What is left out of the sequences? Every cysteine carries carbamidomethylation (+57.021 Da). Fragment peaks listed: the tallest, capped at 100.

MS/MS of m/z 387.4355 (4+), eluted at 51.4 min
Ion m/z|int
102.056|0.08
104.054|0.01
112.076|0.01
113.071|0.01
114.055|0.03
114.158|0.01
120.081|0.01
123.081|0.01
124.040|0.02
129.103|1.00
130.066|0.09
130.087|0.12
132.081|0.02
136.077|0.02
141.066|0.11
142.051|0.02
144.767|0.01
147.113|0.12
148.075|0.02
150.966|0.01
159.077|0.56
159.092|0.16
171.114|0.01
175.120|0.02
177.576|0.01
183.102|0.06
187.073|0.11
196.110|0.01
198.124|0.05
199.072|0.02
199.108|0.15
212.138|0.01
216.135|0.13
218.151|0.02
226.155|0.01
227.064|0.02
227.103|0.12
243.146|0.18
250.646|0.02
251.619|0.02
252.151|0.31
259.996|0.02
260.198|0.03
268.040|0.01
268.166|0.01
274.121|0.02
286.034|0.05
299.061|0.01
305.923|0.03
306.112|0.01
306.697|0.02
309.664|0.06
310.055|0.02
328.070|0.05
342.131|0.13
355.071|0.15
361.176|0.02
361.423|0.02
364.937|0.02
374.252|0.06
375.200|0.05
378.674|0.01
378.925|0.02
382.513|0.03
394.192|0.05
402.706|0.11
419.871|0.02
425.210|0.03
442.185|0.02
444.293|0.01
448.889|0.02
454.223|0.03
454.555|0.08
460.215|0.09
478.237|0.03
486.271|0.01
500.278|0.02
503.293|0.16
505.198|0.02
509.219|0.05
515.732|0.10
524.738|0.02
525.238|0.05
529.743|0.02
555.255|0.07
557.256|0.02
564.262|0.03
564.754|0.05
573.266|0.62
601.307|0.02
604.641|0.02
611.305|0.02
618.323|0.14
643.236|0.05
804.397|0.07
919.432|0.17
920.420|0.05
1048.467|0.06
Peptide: DASKPEDWDERAK [firm]
Modified residues: none
Chemical formula: C65H99N19O25
Calculated monoisotopic mass: 1545.7059 Da
Precursor error: +4.5 ppm
Taxon: Homo sapiens
Fragment matches: y1-H2O (129.103), y9²⁺ (573.266), a2 (159.077), y4²⁺ (252.151), y4-H2O²⁺ (243.146), y7 (919.432), immonium W (159.092), y4 (503.293), int. PE-CO (199.108), y5 (618.323), int. SK (216.135), int. PED (342.131), int. PE (227.103), y1-NH3 (130.087), y1 (147.113), b2 (187.073), y6²⁺ (402.706), y8-H2O²⁺ (515.732), y7²⁺ (460.215), immonium E (102.056), y6 (804.397), y8 (1048.467), y3 (374.252), y5²⁺ (309.664), int. SK-H2O (198.124), int. PEDWD (643.236), y9-NH3²⁺ (564.754), y6-NH3²⁺ (394.192), y10³⁺ (425.210), y9³⁺ (382.513), y11³⁺ (454.223), y9-H2O²⁺ (564.262), y8²⁺ (524.738), y2 (218.151), y4-NH3 (486.271), int. KP (226.155)

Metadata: Sample organism: Homo sapiens. Recorded for this sample: material: colorectal tissue, microdissected cells (FFPE); clinical group: adenoma. Method used for fragmentation: HCD.